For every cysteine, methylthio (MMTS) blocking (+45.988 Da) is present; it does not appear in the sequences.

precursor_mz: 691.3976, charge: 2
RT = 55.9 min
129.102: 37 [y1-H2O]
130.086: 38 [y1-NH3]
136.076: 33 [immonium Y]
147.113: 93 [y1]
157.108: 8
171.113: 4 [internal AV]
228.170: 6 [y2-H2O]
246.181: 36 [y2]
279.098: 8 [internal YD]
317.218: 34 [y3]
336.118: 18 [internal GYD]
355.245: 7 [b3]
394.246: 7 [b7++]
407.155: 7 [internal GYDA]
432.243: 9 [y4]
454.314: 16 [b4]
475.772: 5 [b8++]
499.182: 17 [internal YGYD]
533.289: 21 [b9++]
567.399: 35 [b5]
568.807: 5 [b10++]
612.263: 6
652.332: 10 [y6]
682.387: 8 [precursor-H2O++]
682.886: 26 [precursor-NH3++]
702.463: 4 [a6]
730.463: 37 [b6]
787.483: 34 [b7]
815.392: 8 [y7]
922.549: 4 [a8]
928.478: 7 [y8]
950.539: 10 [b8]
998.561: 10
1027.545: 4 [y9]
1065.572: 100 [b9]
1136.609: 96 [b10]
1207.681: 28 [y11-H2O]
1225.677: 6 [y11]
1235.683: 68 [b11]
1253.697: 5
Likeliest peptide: RVVVLYGYDAVK
P(correct): 99%
Modified residues: none | Molecular formula: C65H104N16O17 | Monoisotopic mass: 1380.7765 Da | Share of listed intensity explained: 97% | Backbone bonds with an ion: 10 of 11

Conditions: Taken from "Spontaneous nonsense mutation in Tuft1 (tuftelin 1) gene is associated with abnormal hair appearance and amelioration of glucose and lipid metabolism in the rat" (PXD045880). The sample was prepared from Rattus norvegicus. Proteins were proteolysed with trypsin. Recorded with HCD fragmentation (instrument: Orbitrap Exploris 480).